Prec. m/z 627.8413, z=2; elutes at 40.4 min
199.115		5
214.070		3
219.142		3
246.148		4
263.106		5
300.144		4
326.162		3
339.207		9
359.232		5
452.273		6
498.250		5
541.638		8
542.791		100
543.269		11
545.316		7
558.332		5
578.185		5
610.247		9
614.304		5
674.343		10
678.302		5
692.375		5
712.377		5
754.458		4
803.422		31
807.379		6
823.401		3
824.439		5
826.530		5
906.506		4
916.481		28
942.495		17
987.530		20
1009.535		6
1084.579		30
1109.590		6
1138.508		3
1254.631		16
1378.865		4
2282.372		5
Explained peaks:
y9++	542.791
y6+	803.422
y9+	1084.579
y7+	916.481
y8+	987.530
y5+	674.343
b4+	339.207
y4+	545.316
b5+	452.273
b9+	1009.535
b7-H2O+	692.375
y3+	359.232
y2+	246.148
Top hit: GIPALEEWLAR (prob. 0.99)
Modifications: none; Formula: C58H91N15O16; Intensity explained: 62%; Cleavages seen: 8 of 10; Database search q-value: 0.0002; Neutral mass: 1253.668 Da; Order not fixed by the main ion series: G1-I2, A10-R11

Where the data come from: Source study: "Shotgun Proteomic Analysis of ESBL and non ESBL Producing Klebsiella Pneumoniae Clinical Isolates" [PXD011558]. Origin (species): Klebsiella pneumoniae subsp. pneumoniae KP5-1. Proteins reduced with DTT, alkylated with iodoacetamide and digested overnight with trypsin at 37°C; analysed by shotgun LC-MS/MS on a TripleTOF 5600. The protease used was trypsin. The experiment used TripleTOF 5600 as its mass spectrometer.